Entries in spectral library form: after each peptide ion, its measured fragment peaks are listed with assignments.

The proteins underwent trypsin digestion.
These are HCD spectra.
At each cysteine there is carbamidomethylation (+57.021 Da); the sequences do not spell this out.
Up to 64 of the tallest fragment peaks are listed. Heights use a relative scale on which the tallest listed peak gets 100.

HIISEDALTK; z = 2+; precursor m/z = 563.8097
110.072	40	imm. H
115.051	11	?
120.081	10	?
129.102	42	y1-H2O
130.087	24	y1-NH3
131.082	10	?
136.076	12	?
147.113	59	y1
157.061	39	?
166.086	39	?
175.071	33	?
175.119	12	?
183.113	11	?
187.108	25	?
200.140	16	?
201.123	16	?
203.066	69	?
215.140	11	?
223.156	42	a2
230.085	8	?
235.076	11	?
243.135	8	?
244.166	9	?
247.109	14	?
248.161	14	y2
251.150	27	b2
256.130	11	?
260.198	8	?
262.140	56	?
274.141	8	?
284.126	16	?
297.157	11	?
302.135	71	?
334.145	10	?
375.224	28	?
385.173	11	?
412.701	11	?
429.734	10	y8-H2O 2+
430.233	17	?
431.160	8	?
449.170	20	?
462.234	22	?
490.251	37	?
522.256	8	?
531.261	8	?
589.317	14	?
590.328	16	?
650.326	9	?
659.350	13	?
676.351	74	y6
677.355	100	?
759.387	33	?
760.390	55	?
766.378	10	b7
802.407	11	?
820.399	13	?
823.388	29	?
824.389	90	?
858.460	10	y8-H2O
859.459	23	?
876.462	26	y8
884.398	10	?
923.460	20	?
989.554	10	y9
Reliability: very strong, 99%

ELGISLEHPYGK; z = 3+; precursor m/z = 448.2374
102.055	10	a1
104.053	3	?
110.072	16	imm. H
120.081	100	?
129.066	5	?
129.102	17	y1-H2O
130.086	7	y1-NH3
136.076	14	imm. Y
141.066	5	?
141.102	3	?
143.118	35	?
147.113	14	y1
158.093	4	?
171.113	7	?
173.128	22	?
175.118	15	?
183.113	3	?
187.109	3	y2-NH3
187.144	6	?
197.128	37	?
201.123	13	?
204.134	7	y2
211.108	3	?
215.139	53	a2
217.098	3	?
225.101	3	?
225.123	13	b2-H2O
233.165	5	?
235.108	5	?
243.134	7	b2
246.156	11	?
249.126	4	?
258.144	5	int. GIS
263.103	4	?
277.118	11	?
279.137	3	?
303.323	5	?
318.148	3	?
327.155	5	?
360.030	4	?
362.025	8	?
367.192	3	y3
367.238	3	?
377.196	23	?
452.200	4	?
464.252	24	y4
465.733	15	y8 2+
467.225	6	int. SLEH
488.228	5	?
506.238	39	?
583.298	5	?
601.306	5	y5
632.371	3	?
635.298	5	?
653.306	44	?
668.309	4	?
681.384	4	?
712.341	5	y6-H2O
730.350	12	y6
748.399	6	?
782.426	3	?
816.474	3	?
843.441	4	y7
930.462	14	y8
Reliability: very strong, 99%

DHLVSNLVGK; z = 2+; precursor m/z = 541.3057
101.071	16	?
104.053	31	?
106.049	13	?
110.072	25	imm. H
120.081	19	?
129.102	36	y1-H2O
130.086	17	y1-NH3
136.076	97	?
143.118	11	?
147.113	23	y1
169.134	9	?
173.129	9	?
175.119	24	?
187.144	100	?
188.074	15	?
192.102	23	?
197.129	8	?
199.181	8	?
204.134	40	y2
207.113	10	?
215.138	22	?
225.098	13	a2
233.095	33	?
235.088	15	?
236.067	10	?
237.123	26	?
244.166	10	?
253.093	67	b2
258.145	10	?
261.090	51	?
263.086	36	?
265.120	35	?
275.171	9	?
276.134	11	?
277.136	16	?
282.145	9	?
303.205	8	y3
305.183	10	?
315.166	8	int. SNL
362.203	23	?
366.177	24	b3
374.174	10	?
475.288	17	?
480.175	10	?
591.268	24	?
592.268	27	?
593.264	42	?
617.362	12	y6
648.312	11	b6-H2O
666.326	11	b6
704.348	13	?
705.352	39	?
706.352	46	?
716.433	24	y7
779.404	15	b7
817.439	34	?
818.439	37	?
820.437	47	?
829.527	21	y8
867.417	35	?
918.488	19	?
947.480	9	?
948.474	10	?
949.476	27	?
Reliability: very strong, 99%